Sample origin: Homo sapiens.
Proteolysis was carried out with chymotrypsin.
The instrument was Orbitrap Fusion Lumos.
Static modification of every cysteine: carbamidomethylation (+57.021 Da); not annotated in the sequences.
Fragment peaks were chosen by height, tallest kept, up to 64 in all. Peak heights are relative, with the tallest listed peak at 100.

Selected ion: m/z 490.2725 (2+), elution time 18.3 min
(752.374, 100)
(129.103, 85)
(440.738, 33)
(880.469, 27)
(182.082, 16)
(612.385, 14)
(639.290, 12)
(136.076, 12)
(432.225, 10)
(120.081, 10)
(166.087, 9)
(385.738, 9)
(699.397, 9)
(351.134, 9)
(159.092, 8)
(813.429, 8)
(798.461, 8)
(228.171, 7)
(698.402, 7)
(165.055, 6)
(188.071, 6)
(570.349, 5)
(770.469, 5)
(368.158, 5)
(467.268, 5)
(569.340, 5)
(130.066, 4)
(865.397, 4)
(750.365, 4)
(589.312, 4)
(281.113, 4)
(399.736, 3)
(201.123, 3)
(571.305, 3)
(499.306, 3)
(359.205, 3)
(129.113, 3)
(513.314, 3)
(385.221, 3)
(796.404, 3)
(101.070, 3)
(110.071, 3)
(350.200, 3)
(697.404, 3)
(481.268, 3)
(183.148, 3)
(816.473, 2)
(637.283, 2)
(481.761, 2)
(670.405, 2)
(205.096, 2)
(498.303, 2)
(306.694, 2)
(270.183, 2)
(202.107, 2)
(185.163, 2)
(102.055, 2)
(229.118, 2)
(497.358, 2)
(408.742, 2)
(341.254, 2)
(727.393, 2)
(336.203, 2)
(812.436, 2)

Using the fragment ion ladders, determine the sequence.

The uncharged mass of the precursor at m/z 490.2725 (2+) is 978.530 Da.

Series: y; read from: C-terminus; start: water plus a proton (19.018):
y1 182.082: +163.064 = Y
y2 368.158: +186.076 = W
y4 639.290: +271.132 = perhaps D + R (order unknown)
y5 752.374: +113.084 = L/I
y6 880.469: +128.095 = K
Last y ion to MH+: 99.07 = V

b ladder, read from the N-terminal end, beginning with a proton (1.007):
b2 228.171: +227.164 = perhaps K + V (order unknown)
b3 341.254: +113.083 = L/I
b4 497.358: +156.104 = R
b5 612.385: +115.027 = D
b6 798.461: +186.076 = W
From the final b ion to the full peptide (MH+, water subtracted): 163.07 = Y

Result: VKIRDWY, 978.529 Da (calculated). The mass differences alone cannot distinguish L from I.

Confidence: 0.99
Matched peaks: Imm-R (129.113) | Imm-Y (136.076) | Imm-W (159.092) | y1 (182.082) | b2 (228.171) | b5++ (306.694) | b3 (341.254) | y2 (368.158) | internal IRD (385.221) | b6++ (399.736) | y6-NH3++ (432.225) | y6++ (440.738) | prec-H2O++ (481.268) | prec-NH3++ (481.761) | b4 (497.358) | internal KIRD (513.314) | b5 (612.385) | y4 (639.290) | y5 (752.374) | a6 (770.469) | b6 (798.461) | y6 (880.469)